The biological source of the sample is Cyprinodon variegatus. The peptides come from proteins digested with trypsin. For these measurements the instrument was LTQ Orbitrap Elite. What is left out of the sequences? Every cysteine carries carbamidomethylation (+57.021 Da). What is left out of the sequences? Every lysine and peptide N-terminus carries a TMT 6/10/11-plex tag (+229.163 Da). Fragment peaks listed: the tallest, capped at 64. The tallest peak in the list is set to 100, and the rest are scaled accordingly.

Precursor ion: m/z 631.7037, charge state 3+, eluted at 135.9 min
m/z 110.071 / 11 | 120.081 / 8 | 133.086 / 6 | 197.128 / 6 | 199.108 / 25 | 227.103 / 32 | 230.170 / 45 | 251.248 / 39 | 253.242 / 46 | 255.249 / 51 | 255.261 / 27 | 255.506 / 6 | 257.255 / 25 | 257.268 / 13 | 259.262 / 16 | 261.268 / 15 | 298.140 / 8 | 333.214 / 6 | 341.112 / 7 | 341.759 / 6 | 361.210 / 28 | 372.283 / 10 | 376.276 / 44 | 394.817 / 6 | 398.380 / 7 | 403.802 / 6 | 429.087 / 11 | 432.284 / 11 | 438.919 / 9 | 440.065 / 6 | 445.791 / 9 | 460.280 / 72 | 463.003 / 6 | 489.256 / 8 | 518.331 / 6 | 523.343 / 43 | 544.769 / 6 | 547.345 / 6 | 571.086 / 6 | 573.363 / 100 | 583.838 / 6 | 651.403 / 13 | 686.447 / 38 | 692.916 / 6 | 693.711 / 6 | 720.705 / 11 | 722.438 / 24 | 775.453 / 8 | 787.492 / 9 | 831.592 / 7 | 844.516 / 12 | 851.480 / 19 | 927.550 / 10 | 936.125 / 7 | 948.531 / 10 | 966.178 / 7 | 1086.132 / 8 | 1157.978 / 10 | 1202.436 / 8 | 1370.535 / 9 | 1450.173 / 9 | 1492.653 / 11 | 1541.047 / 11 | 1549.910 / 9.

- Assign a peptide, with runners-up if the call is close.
  MVIITGTPEAQFK
Certainty: 99%

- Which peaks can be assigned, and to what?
  y1 +K = 376.28 | y2 +F = 523.34 | y3 +Q = 651.40 | y4 +A = 722.44 | y5 +E = 851.48 | y6 +P = 948.53 | b1 +M = 361.21 | b2 +V = 460.28 | b3 +I = 573.36 | b4 +I = 686.45 | b5 +T = 787.49 | b6 +G = 844.52 | b7-H2O = 927.55 | a1 = 333.21 | a2 = 432.28 | int(TP) = 199.11 | int(PE) = 227.10 | int(PEA) = 298.14 | imm(F) = 120.08 | intact tag = 230.17